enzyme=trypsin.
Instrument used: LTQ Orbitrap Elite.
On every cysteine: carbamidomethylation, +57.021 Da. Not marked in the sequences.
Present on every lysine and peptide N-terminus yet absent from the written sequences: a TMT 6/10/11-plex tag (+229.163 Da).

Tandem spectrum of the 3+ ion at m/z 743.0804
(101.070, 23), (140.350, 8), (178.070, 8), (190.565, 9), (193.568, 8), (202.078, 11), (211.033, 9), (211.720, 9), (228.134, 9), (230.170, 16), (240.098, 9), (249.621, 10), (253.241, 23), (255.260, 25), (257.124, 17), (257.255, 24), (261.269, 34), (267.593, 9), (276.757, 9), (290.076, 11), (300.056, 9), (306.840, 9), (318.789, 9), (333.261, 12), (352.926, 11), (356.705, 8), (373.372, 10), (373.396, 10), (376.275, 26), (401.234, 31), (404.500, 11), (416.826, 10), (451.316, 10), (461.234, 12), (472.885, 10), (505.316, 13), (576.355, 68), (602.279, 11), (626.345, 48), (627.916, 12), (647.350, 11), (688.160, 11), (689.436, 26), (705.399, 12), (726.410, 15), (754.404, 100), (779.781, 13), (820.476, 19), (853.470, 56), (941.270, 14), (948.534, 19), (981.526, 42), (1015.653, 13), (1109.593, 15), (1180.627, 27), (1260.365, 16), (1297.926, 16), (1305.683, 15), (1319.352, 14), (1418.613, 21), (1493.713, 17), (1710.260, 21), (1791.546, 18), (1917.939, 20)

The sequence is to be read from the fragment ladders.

Precursor m/z 743.0804 at 3+ works out to 2226.219 Da neutral mass.

From a start of water plus a proton (19.018), the y ions read from the C-terminal end:
y1 376.275: +357.257 = K(+229.16)
y2 505.316: +129.041 = E
y3 576.355: +71.039 = A
y4 689.436: +113.081 = L/I
y5 820.476: +131.040 = M
y6 948.534: +128.058 = Q
Mass difference, last y ion to MH+: 1278.69 = residues left unassigned

Beginning at a proton (1.007), read the b ions from the N-terminus:
b2 401.234: +400.227 = a mass that would fit G + N, after taking off the terminal +229.16
b4 626.345: +225.111 = a mass that would fit P + Q
b5 754.404: +128.059 = Q
b6 853.470: +99.066 = V
b7 981.526: +128.056 = Q
b8 1109.593: +128.067 = Q
b9 1180.627: +71.034 = A

Between the cleavages of b 1180.627 and y 948.534, by the precursor mass: 99.07 = V

These steps get as far as <400.227><225.111>QVQQAVQMLAEK, leaving the gaps open. I and L are not distinguished.

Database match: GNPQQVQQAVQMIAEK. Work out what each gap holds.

400.227: (+229.16)-GN, 400.227 by calculation
225.111: PQ, 225.111 by calculation
Its calculated mass is 2226.220 Da, and the precursor gives 2226.219.

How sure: 0.99
Annotated peaks:
101.070,immonium Q
228.134,int QV
230.170,tag ion
257.124,int QQ
376.275,y1+
401.234,b2+
505.316,y2+
576.355,y3+
626.345,b4+
689.436,y4+
726.410,a5+
754.404,b5+
820.476,y5+
853.470,b6+
948.534,y6+
981.526,b7+
1109.593,b8+
1180.627,b9+